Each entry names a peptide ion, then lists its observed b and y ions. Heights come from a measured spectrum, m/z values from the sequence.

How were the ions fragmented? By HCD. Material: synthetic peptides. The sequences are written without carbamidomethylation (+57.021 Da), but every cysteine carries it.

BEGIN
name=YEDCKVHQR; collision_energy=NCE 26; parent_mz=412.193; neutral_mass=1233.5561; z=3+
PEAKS
175.119 (10) = y1
293.113 (13) = b2
303.178 (10) = y2
414.219 (60) = y6++
440.236 (45) = y3
471.732 (100) = y7++
536.254 (81) = y8++
539.305 (32) = y4
END

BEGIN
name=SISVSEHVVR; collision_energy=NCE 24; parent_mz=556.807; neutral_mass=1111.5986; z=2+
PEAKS
175.119 (6) = y1
201.123 (32) = b2
274.187 (5) = y2
288.155 (14) = b3
320.182 (1) = y5++
363.698 (5) = y6++
373.256 (4) = y3
387.224 (2) = b4
413.233 (10) = y7++
456.749 (100) = y8++
474.256 (2) = b5
510.315 (11) = y4
513.291 (6) = y9++
603.298 (1) = b6
639.357 (9) = y5
726.389 (39) = y6
740.357 (2) = b7
825.458 (11) = y7
839.426 (3) = b8
912.490 (61) = y8
938.494 (3) = b9
1025.574 (1) = y9
END

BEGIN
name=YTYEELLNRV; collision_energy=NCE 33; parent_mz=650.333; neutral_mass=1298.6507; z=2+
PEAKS
265.118 (45) = b2
274.187 (4) = y2
388.230 (21) = y3
428.182 (2) = b3
501.314 (36) = y4
557.224 (3) = b4
614.398 (40) = y5
686.267 (1) = b5
743.441 (66) = y6
872.484 (72) = y7
1035.547 (100) = y8
1136.595 (29) = y9
END

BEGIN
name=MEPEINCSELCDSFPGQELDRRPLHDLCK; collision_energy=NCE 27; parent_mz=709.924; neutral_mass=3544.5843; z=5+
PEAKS
147.113 (22) = y1
261.090 (60) = b2
307.143 (9) = y2
420.228 (12) = y3
487.186 (11) = b4
597.830 (18) = y9++
600.270 (15) = b5
611.984 (53) = y15+++
661.007 (14) = y16+++
690.018 (43) = y17+++
714.313 (16) = b6
728.360 (56) = y18+++
781.704 (100) = y19+++
819.398 (48) = y20+++
882.450 (10) = y7
917.473 (47) = y15++
1034.523 (10) = y17++
1090.418 (10) = b9
1172.052 (10) = y19++
END

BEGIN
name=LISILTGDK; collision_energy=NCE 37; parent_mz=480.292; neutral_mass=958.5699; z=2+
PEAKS
147.113 (42) = y1
227.175 (29) = b2
262.140 (16) = y2
314.207 (22) = b3
319.161 (49) = y3
420.209 (73) = y4
533.293 (58) = y5
646.377 (13) = y6
733.409 (100) = y7
846.493 (21) = y8
END

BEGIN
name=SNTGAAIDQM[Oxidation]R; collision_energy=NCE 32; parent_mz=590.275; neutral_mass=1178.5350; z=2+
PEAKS
175.119 (13) = y1
202.082 (76) = b2
303.130 (24) = b3
322.154 (5) = y2
339.666 (7) = y5++
360.151 (6) = b4
431.188 (14) = b5
450.213 (32) = y3
489.737 (11) = y9++
502.226 (8) = b6
565.240 (100) = y4
678.324 (78) = y5
749.361 (98) = y6
820.398 (33) = y7
877.420 (77) = y8
978.467 (34) = y9
END

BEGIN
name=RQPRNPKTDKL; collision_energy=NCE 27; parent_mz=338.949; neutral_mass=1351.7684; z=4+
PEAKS
132.102 (8) = y1
260.197 (13) = y2
269.664 (17) = b4++
326.686 (100) = b5++
365.200 (9) = b9+++
375.212 (21) = b6++
407.899 (24) = b10+++
408.235 (10) = y7++
439.259 (13) = b7++
476.271 (15) = y4
547.297 (28) = b9++
END

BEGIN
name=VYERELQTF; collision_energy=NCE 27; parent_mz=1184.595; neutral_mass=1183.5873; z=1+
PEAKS
548.283 (37) = b4
677.325 (31) = b5
790.409 (34) = b6
793.420 (100) = y6
918.468 (21) = b7
1019.516 (58) = b8
END

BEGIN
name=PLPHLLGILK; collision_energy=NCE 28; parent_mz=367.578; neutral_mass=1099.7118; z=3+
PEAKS
147.113 (41) = y1
211.144 (27) = b2
223.132 (27) = b4++
260.197 (38) = y2
279.674 (16) = b5++
336.216 (6) = b6++
364.726 (26) = b7++
397.268 (74) = y7++
421.268 (3) = b8++
430.302 (53) = y4
445.256 (64) = b4
445.795 (100) = y8++
502.337 (11) = y9++
543.386 (54) = y5
558.340 (13) = b5
656.471 (41) = y6
671.424 (3) = b6
728.445 (28) = b7
793.529 (17) = y7
841.529 (11) = b8
END

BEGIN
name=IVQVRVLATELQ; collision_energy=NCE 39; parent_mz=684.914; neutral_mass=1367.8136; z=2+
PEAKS
147.076 (100) = y1
213.160 (12) = b2
260.160 (35) = y2
341.218 (13) = b3
348.232 (2) = b6++
389.203 (1) = y3
404.774 (1) = b7++
440.287 (3) = b4
440.292 (3) = b8++
490.251 (1) = y4
490.816 (1) = b9++
596.388 (17) = b5
695.456 (10) = b6
808.540 (12) = b7
879.577 (12) = b8
929.541 (3) = y8
980.625 (11) = b9
1028.610 (4) = y9
1109.668 (64) = b10
1156.668 (8) = y10
1222.752 (4) = b11
1255.737 (1) = y11
END

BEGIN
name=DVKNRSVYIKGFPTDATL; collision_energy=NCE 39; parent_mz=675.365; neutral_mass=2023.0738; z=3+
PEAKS
132.102 (100) = y1
215.103 (20) = b2
229.124 (6) = b4++
233.150 (92) = y2
457.241 (9) = b4
481.756 (16) = b8++
538.298 (9) = b9++
602.346 (11) = b10++
613.327 (20) = y11++
613.342 (20) = b5
630.857 (36) = b11++
700.374 (13) = b6
704.391 (25) = b12++
799.442 (29) = b7
860.954 (9) = b15++
962.505 (56) = b8
1075.589 (44) = b9
1203.684 (20) = b10
END

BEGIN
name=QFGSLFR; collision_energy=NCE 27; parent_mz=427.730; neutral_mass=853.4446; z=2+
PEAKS
175.119 (26) = y1
322.187 (37) = y2
435.271 (34) = y3
522.303 (18) = y4
579.325 (100) = y5
726.393 (12) = y6
END

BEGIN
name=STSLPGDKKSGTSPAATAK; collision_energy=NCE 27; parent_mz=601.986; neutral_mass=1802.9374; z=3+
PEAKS
147.113 (2) = y1
189.087 (9) = b2
218.150 (1) = y2
276.119 (8) = b3
279.666 (1) = y6++
319.198 (1) = y3
389.203 (3) = b4
457.751 (1) = b9++
501.267 (1) = b10++
509.780 (1) = y11++
558.325 (3) = y6
573.828 (7) = y12++
580.301 (1) = b12++
631.341 (1) = y13++
645.357 (1) = y7
659.852 (3) = y14++
708.378 (100) = y15++
764.920 (7) = y16++
793.905 (1) = b17++
803.426 (2) = y9
808.436 (28) = y17++
829.423 (1) = b18++
858.960 (1) = y18++
890.458 (3) = y10
914.494 (1) = b9
1018.553 (1) = y11
END

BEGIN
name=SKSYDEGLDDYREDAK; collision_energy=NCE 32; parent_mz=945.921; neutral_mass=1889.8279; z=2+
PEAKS
216.134 (59) = b2
218.150 (28) = y2
303.166 (25) = b3
581.257 (20) = b5
781.384 (100) = y6
837.350 (34) = b14++
838.358 (56) = y14++
896.411 (34) = y7
902.405 (20) = y15++
995.432 (19) = b9
1124.522 (17) = y9
1181.543 (46) = y10
1310.586 (67) = y11
1425.613 (60) = y12
1588.676 (34) = y13
1675.708 (34) = y14
END